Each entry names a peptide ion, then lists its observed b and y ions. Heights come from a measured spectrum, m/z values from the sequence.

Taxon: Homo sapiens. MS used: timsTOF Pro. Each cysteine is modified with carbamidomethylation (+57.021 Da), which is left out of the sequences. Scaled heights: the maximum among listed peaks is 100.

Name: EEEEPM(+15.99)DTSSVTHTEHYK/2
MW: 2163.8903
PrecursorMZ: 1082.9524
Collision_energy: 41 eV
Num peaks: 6
447.235 100 y3
517.178 66 b4
915.432 46 y7
1014.500 42 y8
1064.372 23 b9
1101.532 53 y9

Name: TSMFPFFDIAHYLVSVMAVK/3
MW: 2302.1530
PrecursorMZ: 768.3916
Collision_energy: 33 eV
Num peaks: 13
320.127 73 b3
467.196 56 b4
547.327 60 y5
564.249 43 b5
634.359 60 y6
665.881 84 y12++
733.428 21 y7
785.874 100 b13++
846.512 41 y8
870.463 39 y15++
918.990 51 y16++
992.524 99 y17++
1058.044 58 y18++

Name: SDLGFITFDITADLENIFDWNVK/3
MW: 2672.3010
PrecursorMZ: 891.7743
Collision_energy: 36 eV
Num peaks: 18
360.224 98 y3
373.172 66 b4
520.240 87 b5
546.303 70 y4
633.324 100 b6
661.330 55 y5
734.372 25 b7
782.886 63 y13++
808.399 33 y6
839.428 71 y14++
881.440 51 b8
921.483 29 y7
996.467 36 b9
1035.526 60 y8
1077.541 40 y18++
1109.551 7 b10
1164.568 6 y9
1179.586 8 y20++

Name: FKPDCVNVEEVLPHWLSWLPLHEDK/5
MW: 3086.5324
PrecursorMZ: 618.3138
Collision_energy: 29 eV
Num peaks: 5
276.171 14 b2
488.250 43 b4
648.281 28 b5
738.378 100 y6
1124.573 65 y9

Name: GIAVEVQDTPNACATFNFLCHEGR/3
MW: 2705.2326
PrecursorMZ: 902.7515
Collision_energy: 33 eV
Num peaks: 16
242.150 31 b3
341.218 65 b4
459.716 49 y7++
470.261 44 b5
498.242 33 y4
569.329 18 b6
590.272 55 y9++
697.388 38 b7
897.396 48 y15++
918.425 28 y7
1005.433 37 y17++
1069.463 38 y18++
1118.997 33 y19++
1183.518 100 y20++
1195.595 57 b12
1280.584 23 y10

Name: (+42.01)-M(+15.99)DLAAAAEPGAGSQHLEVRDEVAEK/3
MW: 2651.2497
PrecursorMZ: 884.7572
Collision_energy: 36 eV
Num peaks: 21
305.080 23 b2
418.164 27 b3
446.261 23 y4
489.201 100 b4
537.775 23 y9++
560.238 56 b5
594.317 14 y10++
631.276 68 b6
702.313 30 b7
831.355 17 b8
834.421 18 y15++
862.932 14 y16++
911.458 23 y17++
928.408 9 b9
975.979 14 y18++
1011.498 14 y19++
1039.484 2 b20++
1047.016 26 y20++
1082.535 19 y21++
1118.054 19 y22++
1232.109 2 y24++

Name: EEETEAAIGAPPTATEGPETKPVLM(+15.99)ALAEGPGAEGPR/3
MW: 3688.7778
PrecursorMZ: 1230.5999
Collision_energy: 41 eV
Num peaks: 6
760.300 84 b7
873.384 81 b8
930.405 51 b9
1001.442 100 b10
1345.179 89 y27++
1367.633 74 b14

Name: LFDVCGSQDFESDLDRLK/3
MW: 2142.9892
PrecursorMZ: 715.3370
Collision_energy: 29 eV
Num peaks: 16
261.160 54 b2
322.708 100 y5++
376.187 47 b3
416.298 33 y3
423.738 55 y7++
635.286 31 b5
683.336 55 y11++
726.852 50 y12++
755.363 92 y13++
835.378 37 y14++
846.468 50 y7
884.912 50 y15++
942.426 49 y16++
942.907 32 b16++
1015.960 45 y17++
1022.425 31 b9

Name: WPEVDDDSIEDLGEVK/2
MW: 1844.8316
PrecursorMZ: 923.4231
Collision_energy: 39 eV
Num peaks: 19
413.182 45 b3
432.245 48 y4
512.250 64 b4
545.329 100 y5
627.277 36 b5
660.356 57 y6
742.304 14 b6
789.399 54 y7
857.331 28 b7
902.483 38 y8
989.515 49 y9
1057.447 31 b9
1104.542 17 y10
1219.569 22 y11
1301.517 49 b11
1334.596 13 y12
1433.664 40 y13
1600.665 15 b14
1659.760 28 y15

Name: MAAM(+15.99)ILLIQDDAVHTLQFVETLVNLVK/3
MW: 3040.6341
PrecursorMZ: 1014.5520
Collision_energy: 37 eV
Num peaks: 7
534.241 47 b5
647.326 76 b6
760.410 100 b7
873.494 43 b8
1001.552 27 b9
1014.518 36 b18++
1014.619 28 y9

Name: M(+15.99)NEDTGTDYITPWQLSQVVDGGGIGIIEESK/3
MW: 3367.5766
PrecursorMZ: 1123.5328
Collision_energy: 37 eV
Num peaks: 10
605.314 18 y5
750.899 73 y15++
775.420 30 y7
945.525 14 y9
1002.547 100 y10
1056.552 59 y20++
1107.076 64 y21++
1156.446 71 b10
1174.595 47 y12
1273.663 43 y13

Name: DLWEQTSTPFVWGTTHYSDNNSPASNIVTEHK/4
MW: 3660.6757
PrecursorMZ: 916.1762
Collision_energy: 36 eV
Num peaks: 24
284.172 53 y2
415.198 100 b3
514.262 39 y4
544.240 43 b4
548.293 34 y10++
591.809 44 y11++
613.330 27 y5
672.299 93 b5
726.414 38 y6
763.366 19 y14++
773.346 67 b6
806.882 40 y15++
840.457 37 y7
860.378 12 b7
927.489 45 y8
961.426 14 b8
998.527 26 y9
1086.501 67 y20++
1095.579 28 y10
1182.611 60 y11
1302.609 38 y23++
1304.616 32 b11
1351.136 61 y24++
1495.699 38 y27++